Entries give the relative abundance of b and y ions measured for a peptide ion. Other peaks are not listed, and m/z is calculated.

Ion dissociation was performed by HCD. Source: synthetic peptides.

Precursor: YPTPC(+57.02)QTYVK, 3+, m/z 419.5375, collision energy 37
798.381 = 60 y6+
638.351 = 60 y5+
510.292 = 220 y4+
459.224 = 100 b4+
409.245 = 340 y3+
261.123 = 440 b2+
246.181 = 539 y2+
147.113 = 999 y1+

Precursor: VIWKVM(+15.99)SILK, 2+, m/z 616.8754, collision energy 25
1086.638 = 70 b9+
1020.591 = 380 y8+
973.554 = 70 b8+
834.512 = 200 y7+
773.438 = 20 b6+
706.417 = 240 y6+
626.402 = 30 b5+
607.348 = 80 y5+
567.341 = 140 y9++
527.334 = 20 b4+
510.799 = 999 y8++
487.281 = 20 b8++
460.313 = 30 y4+
417.760 = 20 y7++
399.239 = 50 b3+
260.197 = 70 y2+
213.160 = 180 b2+
147.113 = 120 y1+

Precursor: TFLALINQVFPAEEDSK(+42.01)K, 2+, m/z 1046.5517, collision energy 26
1730.896 = 20 y15+
1659.859 = 70 y14+
1546.775 = 220 y13+
1433.691 = 559 y12+
1319.648 = 150 y11+
1191.589 = 360 y10+
1147.651 = 50 b10+
1092.521 = 999 y9+
1000.583 = 150 b9+
945.452 = 989 y8+
901.514 = 120 b8+
848.400 = 20 y7+
777.362 = 60 y6+
773.456 = 60 b7+
659.413 = 150 b6+
648.320 = 90 y5+
546.329 = 400 b5+
519.277 = 60 y4+
433.245 = 300 b4+
404.250 = 70 y3+
362.207 = 200 b3+
317.218 = 20 y2+
249.123 = 130 b2+
147.113 = 20 y1+

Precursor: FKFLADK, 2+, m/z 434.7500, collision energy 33
721.424 = 200 y6+
593.329 = 999 y5+
536.323 = 10 b4+
446.261 = 310 y4+
423.239 = 110 b3+
361.216 = 120 y6++
333.177 = 529 y3+
276.171 = 180 b2+
262.140 = 380 y2+
147.113 = 320 y1+

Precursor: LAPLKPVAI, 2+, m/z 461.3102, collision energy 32
808.529 = 10 y8+
790.519 = 10 b8+
737.492 = 220 y7+
640.439 = 80 y6+
527.355 = 90 y5+
404.768 = 10 y8++
399.260 = 110 y4+
369.250 = 999 y7++
360.244 = 10 b7++
203.139 = 60 y2+
185.128 = 110 b2+
132.102 = 90 y1+

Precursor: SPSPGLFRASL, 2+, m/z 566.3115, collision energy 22
1000.521 = 20 b10+
947.531 = 300 y9+
913.489 = 20 b9+
860.499 = 819 y8+
842.452 = 20 b8+
763.446 = 120 y7+
706.425 = 40 y6+
686.351 = 20 b7+
593.341 = 170 y5+
539.282 = 70 b6+
522.795 = 240 y10++
500.764 = 170 b10++
474.269 = 999 y9++
457.248 = 20 b9++
446.272 = 40 y4+
430.753 = 629 y8++
426.198 = 20 b5+
369.177 = 30 b4+
272.124 = 390 b3+
219.134 = 40 y2+
185.092 = 370 b2+
132.102 = 20 y1+

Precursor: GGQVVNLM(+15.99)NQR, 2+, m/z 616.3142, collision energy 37
989.520 = 120 y8+
890.451 = 400 y7+
791.383 = 430 y6+
677.340 = 150 y5+
564.256 = 160 y4+
441.246 = 30 b5+
417.220 = 130 y3+
342.177 = 280 b4+
303.178 = 60 y2+
243.109 = 999 b3+
175.119 = 140 y1+
115.050 = 250 b2+

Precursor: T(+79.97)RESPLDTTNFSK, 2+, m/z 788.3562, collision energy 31
1238.590 = 170 y11+
1109.547 = 170 y10+
1022.515 = 270 y9+
925.463 = 40 y8+
879.361 = 30 b7+
812.378 = 190 y7+
697.849 = 729 y12++
697.352 = 959 y6+
596.304 = 200 y5+
511.761 = 40 y9++
495.256 = 290 y4+
381.213 = 609 y3+
234.145 = 999 y2+
147.113 = 490 y1+

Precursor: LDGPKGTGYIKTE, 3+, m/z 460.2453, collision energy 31
996.536 = 40 y9+
889.441 = 340 b9+
868.441 = 150 y8+
726.378 = 190 b8+
710.372 = 110 y6+
669.357 = 50 b7+
653.350 = 70 y5+
633.322 = 709 y12++
575.809 = 999 y11++
568.309 = 70 b6+
547.298 = 180 y10++
511.287 = 70 b5+
498.772 = 50 y9++
490.287 = 539 y4+
377.203 = 759 y3+
327.179 = 80 y5++
286.140 = 40 b3+
249.108 = 599 y2+
245.647 = 40 y4++
229.118 = 450 b2+
148.060 = 130 y1+

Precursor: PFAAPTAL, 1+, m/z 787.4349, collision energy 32
656.340 = 80 b7+
585.303 = 50 b6+
484.255 = 50 b5+
472.277 = 140 y5+
401.239 = 769 y4+
387.203 = 450 b4+
316.166 = 999 b3+
304.187 = 80 y3+
245.128 = 300 b2+
203.139 = 50 y2+